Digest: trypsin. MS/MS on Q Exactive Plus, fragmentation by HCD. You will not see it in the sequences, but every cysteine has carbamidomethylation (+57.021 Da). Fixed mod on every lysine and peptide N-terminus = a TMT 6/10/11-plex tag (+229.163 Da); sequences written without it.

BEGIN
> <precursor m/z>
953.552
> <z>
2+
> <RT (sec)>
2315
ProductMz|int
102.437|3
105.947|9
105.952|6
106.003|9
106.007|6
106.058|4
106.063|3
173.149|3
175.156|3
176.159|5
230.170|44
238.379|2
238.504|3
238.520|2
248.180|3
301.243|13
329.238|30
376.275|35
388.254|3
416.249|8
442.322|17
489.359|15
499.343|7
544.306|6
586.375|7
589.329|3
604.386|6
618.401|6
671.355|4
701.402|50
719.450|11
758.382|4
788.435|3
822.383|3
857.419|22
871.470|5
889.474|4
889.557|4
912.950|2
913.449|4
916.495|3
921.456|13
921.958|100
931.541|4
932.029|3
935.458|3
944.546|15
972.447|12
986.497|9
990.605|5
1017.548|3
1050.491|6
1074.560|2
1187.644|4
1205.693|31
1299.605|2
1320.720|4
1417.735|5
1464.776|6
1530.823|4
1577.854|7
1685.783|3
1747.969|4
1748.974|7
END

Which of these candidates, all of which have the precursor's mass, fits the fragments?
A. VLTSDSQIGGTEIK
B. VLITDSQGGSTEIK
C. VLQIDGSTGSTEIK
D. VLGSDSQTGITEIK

It's D: VLGSDSQTGITEIK. Matched b and y ions: 11 for A, 11 for B, 11 for C and 22 for D.

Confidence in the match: high, 99%
Fragment matches:
* 376.275 = y1
* 489.359 = y2
* 618.401 = y3
* 719.450 = y4
* 889.557 = y6
* 990.605 = y7
* 1205.693 = y9
* 1320.720 = y10
* 1464.776 = y12
* 1577.854 = y13
* 329.238 = b1
* 442.322 = b2
* 499.343 = b3
* 586.375 = b4
* 701.402 = b5
* 788.435 = b6
* 916.495 = b7
* 1017.548 = b8
* 1074.560 = b9
* 1187.644 = b10
* 1417.735 = b12
* 1530.823 = b13
* 301.243 = a1
* 944.546 = p-H2O²⁺
* 230.170 = cleaved tag